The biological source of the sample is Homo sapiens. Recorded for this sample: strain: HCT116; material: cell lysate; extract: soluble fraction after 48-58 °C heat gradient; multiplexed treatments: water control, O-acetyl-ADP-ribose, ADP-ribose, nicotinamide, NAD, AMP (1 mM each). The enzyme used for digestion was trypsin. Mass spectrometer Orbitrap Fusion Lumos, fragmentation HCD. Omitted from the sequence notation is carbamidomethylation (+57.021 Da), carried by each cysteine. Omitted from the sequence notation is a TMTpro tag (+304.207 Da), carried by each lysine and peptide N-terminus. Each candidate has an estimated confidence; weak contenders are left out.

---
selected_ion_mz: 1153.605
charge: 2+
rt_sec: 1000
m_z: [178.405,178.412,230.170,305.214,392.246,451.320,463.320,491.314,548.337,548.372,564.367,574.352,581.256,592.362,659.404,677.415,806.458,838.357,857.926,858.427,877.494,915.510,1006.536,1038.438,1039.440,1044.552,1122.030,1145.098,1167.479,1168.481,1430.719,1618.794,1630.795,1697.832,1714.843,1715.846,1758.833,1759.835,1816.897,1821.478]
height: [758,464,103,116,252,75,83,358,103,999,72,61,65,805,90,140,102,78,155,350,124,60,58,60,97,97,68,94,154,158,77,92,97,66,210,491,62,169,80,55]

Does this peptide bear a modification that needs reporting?
The answer is no.

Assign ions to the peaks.
451.320 y1 +K
548.372 y2 +P
677.415 y3 +E
806.458 y4 +E
877.494 y5 +A
1006.536 y6 +E
1714.843 y12
857.926 y12++
392.246 b1 +S
491.314 b2 +V
592.362 b3 +T
915.510 b6 +PPE
1044.552 b7 +E
1758.833 b13
659.404 y3-H2O
1697.832 y12-NH3
574.352 b3-H2O
463.320 a2
564.367 a3
1145.098 p-NH3++
581.256 int. PPEEQ
305.214 intact tag

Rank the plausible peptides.
1. SVTPPEEQQEAEEPK, probability 99%

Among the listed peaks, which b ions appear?
b1, b2, b3, b6, b7 and b13.